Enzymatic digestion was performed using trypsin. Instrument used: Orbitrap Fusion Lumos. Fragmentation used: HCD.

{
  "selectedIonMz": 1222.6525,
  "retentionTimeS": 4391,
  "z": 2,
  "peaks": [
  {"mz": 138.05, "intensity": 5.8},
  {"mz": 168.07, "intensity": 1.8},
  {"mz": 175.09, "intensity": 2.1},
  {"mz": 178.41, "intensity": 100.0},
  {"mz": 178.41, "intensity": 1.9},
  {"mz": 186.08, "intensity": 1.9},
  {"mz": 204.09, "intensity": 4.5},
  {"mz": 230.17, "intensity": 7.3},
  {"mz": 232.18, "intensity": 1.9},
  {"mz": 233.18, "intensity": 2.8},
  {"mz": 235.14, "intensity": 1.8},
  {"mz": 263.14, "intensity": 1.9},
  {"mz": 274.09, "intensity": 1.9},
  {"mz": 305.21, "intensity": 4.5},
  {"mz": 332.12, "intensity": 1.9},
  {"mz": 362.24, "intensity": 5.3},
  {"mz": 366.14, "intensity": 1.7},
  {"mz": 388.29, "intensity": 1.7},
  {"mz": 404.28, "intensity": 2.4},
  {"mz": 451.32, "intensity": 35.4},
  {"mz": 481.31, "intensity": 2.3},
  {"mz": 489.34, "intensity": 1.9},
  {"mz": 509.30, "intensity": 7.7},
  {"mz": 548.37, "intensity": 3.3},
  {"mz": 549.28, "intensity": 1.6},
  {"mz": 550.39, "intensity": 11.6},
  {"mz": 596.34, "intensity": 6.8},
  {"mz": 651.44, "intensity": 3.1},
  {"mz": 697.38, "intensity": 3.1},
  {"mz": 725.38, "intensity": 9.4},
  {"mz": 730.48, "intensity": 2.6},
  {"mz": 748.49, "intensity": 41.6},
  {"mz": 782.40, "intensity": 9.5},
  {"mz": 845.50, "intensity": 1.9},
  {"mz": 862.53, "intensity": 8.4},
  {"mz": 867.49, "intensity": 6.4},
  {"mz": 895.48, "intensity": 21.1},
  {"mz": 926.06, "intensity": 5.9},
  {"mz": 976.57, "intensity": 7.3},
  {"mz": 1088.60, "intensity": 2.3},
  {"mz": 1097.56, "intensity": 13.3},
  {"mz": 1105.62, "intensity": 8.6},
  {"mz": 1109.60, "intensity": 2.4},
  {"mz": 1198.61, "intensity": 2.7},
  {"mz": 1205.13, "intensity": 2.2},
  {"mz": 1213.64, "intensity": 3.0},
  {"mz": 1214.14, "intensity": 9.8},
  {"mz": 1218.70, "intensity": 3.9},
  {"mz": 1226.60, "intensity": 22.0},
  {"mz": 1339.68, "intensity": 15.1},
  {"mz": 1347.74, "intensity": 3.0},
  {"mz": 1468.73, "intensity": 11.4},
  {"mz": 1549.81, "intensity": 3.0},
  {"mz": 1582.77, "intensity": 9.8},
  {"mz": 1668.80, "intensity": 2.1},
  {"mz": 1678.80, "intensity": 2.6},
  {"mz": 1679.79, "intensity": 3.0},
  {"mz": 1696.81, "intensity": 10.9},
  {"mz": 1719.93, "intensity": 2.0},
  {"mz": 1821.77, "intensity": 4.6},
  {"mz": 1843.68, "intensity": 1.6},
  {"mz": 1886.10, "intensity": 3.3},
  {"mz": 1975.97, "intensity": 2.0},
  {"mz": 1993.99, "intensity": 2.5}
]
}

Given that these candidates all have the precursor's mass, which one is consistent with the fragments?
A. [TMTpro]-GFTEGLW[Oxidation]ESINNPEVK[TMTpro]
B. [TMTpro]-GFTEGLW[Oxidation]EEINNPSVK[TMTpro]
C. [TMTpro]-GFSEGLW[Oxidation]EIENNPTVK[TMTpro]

C, i.e. [TMTpro]-GFSEGLW[Oxidation]EIENNPTVK[TMTpro].

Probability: 0.90
Peak identities:
305.21  tag ion
332.12  int(W[Oxidation]E)
362.24  b1
451.32  y1
481.31  a2
509.30  b2
550.39  y2
596.34  b3
651.44  y3
697.38  a4
725.38  b4
730.48  y4-H2O
748.49  y4
782.40  b5
845.50  y5-NH3
862.53  y5
867.49  a6
895.48  b6
976.57  y6
1088.60  y7-NH3
1097.56  b7
1105.62  y7
1198.61  a8
1213.64  precursor-H2O++
1214.14  precursor-NH3++
1218.70  y8
1226.60  b8
1339.68  b9
1347.74  y9
1468.73  b10
1549.81  y10
1582.77  b11
1678.80  b12-H2O
1679.79  b12-NH3
1696.81  b12
1719.93  y12
1975.97  b15-H2O
1993.99  b15